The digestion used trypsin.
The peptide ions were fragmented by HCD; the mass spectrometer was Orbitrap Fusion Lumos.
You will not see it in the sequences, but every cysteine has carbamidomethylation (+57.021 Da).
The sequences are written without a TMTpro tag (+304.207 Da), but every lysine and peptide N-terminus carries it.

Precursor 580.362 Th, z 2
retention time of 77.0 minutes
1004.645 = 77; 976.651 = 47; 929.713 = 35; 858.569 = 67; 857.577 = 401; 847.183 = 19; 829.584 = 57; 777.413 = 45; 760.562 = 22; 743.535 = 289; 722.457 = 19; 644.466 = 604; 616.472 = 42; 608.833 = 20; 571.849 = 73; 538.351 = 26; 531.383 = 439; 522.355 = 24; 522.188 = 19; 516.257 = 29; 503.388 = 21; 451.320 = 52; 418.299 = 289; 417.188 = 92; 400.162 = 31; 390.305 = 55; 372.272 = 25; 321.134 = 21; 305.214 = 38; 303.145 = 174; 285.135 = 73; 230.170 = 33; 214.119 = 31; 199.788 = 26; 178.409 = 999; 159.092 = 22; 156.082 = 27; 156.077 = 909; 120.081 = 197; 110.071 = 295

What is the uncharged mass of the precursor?
Neutral mass: 1158.709 Da; formula: (m/z − 1.00728) × 2.

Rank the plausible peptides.
LILVNFH, probability 99%

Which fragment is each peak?
* 110.071 = imm(H)
* 120.081 = imm(F)
* 156.077 = y1
* 214.119 = internal VN
* 285.135 = y2-H2O
* 303.145 = y2
* 305.214 = whole tag
* 390.305 = a1
* 400.162 = y3-NH3
* 417.188 = y3
* 418.299 = b1
* 503.388 = a2
* 516.257 = y4
* 531.383 = b2
* 571.849 = prec-NH3^2
* 616.472 = a3
* 644.466 = b3
* 743.535 = b4
* 829.584 = a5
* 857.577 = b5
* 976.651 = a6
* 1004.645 = b6

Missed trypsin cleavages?
No, none.